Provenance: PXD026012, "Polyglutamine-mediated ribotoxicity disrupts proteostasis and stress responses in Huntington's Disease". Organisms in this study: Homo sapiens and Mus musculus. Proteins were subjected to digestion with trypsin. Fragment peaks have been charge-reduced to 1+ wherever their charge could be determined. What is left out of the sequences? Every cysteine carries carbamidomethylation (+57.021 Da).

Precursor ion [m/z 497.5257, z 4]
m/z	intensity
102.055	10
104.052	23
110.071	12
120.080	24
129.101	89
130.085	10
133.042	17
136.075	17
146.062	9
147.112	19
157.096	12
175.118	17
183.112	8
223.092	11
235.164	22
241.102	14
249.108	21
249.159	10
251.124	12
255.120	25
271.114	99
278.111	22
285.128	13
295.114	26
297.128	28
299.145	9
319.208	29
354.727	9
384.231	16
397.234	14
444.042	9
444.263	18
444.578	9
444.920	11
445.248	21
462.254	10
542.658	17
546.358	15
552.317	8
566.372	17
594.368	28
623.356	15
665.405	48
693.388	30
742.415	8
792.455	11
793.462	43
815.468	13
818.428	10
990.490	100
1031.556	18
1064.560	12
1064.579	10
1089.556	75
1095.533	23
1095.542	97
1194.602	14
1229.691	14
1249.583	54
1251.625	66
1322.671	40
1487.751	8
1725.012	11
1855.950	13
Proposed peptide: LNRLPAAGVGDMVM[+15.9949]ATVKK (prob. 99%)
Modified residues: oxidation on M14
Molecular formula: C85H151N25O25S2
Theoretical neutral mass: 1986.0754 Da
Error: -0.9 ppm
Explained intensity: 40%
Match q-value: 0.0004
From protein: Large ribosomal subunit protein uL14 (RPL23, P62829)
Taxon: Homo sapiens
Observed mass: 1986.074 Da
Order not fixed by the main ion series: L1-R3, G10-D11, A15-K18
Identified fragments: 1095.542 y10; 129.101 y1-18; 1251.625 y12; 665.405 b6; 793.462 b8; 1322.671 y13; 693.388 y6; 594.368 b5; 104.052 immonium M; 147.112 y1; 566.372 a5; 384.231 b3; 546.358 y5; 397.234 b8(2+); 1194.602 y11; 1855.950 y18-18; 792.455 y7; 249.159 b4(2+); 462.254 y8(2+); 130.085 y1-17; 1064.579 b11